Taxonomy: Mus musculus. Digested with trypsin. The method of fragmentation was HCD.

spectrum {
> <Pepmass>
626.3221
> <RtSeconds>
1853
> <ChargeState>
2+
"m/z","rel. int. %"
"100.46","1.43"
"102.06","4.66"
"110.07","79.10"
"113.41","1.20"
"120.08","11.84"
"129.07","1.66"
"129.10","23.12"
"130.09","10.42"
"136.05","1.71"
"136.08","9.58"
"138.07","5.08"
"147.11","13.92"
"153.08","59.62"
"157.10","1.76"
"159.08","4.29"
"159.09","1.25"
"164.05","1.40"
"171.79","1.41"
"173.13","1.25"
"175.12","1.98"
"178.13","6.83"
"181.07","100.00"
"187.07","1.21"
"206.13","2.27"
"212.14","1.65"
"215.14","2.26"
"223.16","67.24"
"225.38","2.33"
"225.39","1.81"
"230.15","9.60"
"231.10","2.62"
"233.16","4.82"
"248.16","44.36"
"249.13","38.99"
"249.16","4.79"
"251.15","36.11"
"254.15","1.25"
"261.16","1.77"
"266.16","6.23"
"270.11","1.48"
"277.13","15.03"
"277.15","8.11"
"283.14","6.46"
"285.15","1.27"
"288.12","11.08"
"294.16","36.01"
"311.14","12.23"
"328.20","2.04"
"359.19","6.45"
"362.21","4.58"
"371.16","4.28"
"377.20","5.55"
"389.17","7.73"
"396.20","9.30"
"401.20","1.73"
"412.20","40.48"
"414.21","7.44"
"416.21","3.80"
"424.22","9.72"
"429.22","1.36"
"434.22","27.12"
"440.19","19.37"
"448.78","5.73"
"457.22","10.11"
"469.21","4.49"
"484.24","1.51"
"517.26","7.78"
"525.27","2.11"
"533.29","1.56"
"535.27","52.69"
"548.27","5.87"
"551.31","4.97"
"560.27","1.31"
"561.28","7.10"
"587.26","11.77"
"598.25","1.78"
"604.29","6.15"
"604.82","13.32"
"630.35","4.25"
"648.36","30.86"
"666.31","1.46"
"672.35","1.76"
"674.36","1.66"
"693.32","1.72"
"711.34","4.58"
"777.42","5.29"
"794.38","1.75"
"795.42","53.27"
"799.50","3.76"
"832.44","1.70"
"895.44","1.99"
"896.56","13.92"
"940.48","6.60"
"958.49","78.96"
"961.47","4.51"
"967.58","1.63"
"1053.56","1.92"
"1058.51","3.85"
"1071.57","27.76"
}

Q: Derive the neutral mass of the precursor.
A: 1250.630 Da [(m/z − 1.00728) × 2].

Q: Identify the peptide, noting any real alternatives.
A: (carb)-HIYFITGETK 0.90

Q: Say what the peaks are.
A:
* 147.11 = y1
* 248.16 = y2
* 377.20 = y3
* 434.22 = y4
* 535.27 = y5
* 648.36 = y6
* 795.42 = y7
* 958.49 = y8
* 1071.57 = y9
* 181.07 = b1
* 294.16 = b2
* 457.22 = b3
* 604.29 = b4
* 359.19 = b5++
* 129.10 = y1-H2O
* 130.09 = y1-NH3
* 230.15 = y2-H2O
* 416.21 = y4-H2O
* 517.26 = y5-H2O
* 630.35 = y6-H2O
* 777.42 = y7-H2O
* 940.48 = y8-H2O
* 1053.56 = y9-H2O
* 153.08 = a1
* 266.16 = a2
* 429.22 = a3
* 159.08 = TG internal
* 187.07 = GE internal
* 215.14 = IT internal
* 231.10 = ET internal
* 233.16 = FI-CO internal
* 249.16 = IY-CO internal
* 261.16 = FI internal
* 270.11 = TGE-H2O internal
* 277.15 = IY internal
* 283.14 = YF-CO internal
* 288.12 = TGE internal
* 311.14 = YF internal
* 362.21 = FIT internal
* 389.17 = TGET internal
* 401.20 = ITGE internal
* 424.22 = IYF internal
* 525.27 = YFIT internal
* 102.06 = imm E
* 110.07 = imm H
* 120.08 = imm F
* 136.08 = imm Y

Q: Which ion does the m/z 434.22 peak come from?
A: The ion y4 gives the peak at m/z 434.22; it corresponds to the last 4 residues (GETK), charge 1+.

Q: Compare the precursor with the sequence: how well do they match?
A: Since the calculated m/z is 626.3220, the error works out to +0.1 ppm.

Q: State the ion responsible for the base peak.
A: m/z 181.07 is labelled b1, which refers to the first residue (H), charge 1+.